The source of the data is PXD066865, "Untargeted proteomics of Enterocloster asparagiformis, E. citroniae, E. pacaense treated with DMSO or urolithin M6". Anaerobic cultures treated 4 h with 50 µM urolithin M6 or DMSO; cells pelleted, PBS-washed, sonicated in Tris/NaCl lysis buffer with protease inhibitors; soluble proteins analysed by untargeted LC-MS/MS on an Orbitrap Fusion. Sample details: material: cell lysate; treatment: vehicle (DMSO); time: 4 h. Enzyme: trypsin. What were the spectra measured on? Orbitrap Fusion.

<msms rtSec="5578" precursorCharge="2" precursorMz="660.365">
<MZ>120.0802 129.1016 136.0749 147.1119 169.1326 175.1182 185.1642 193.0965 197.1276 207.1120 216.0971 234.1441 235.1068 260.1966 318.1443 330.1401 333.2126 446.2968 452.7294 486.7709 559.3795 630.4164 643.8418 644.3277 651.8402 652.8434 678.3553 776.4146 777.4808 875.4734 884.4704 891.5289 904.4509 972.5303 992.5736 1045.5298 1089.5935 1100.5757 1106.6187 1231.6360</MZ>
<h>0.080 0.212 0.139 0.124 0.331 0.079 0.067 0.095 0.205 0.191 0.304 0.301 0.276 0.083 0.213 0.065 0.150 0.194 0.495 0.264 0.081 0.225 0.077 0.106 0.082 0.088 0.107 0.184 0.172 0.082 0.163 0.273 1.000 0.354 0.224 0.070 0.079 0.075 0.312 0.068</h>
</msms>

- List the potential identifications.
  {"AYLPVGTSGVDIK": "99%"}

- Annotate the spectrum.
  129.1016  y1-H2O
136.0749  imm Y
147.1119  y1
207.1120  a2
235.1068  b2
260.1966  y2
486.7709  y10++
651.8402  precursor-NH3++
776.4146  y8
875.4734  y9
972.5303  y10
1231.6360  y12-NH3
Probably mixed in: TNNTNFALLVSK, charge 2, m/z 661.36; its peaks: b2 216.0971, y2 234.1441, b3 330.1401, y3 333.2126, y4 446.2968, y5 559.3795, y6 630.4164, y7 777.4808, y8 891.5289, y9 992.5736, y10 1106.6187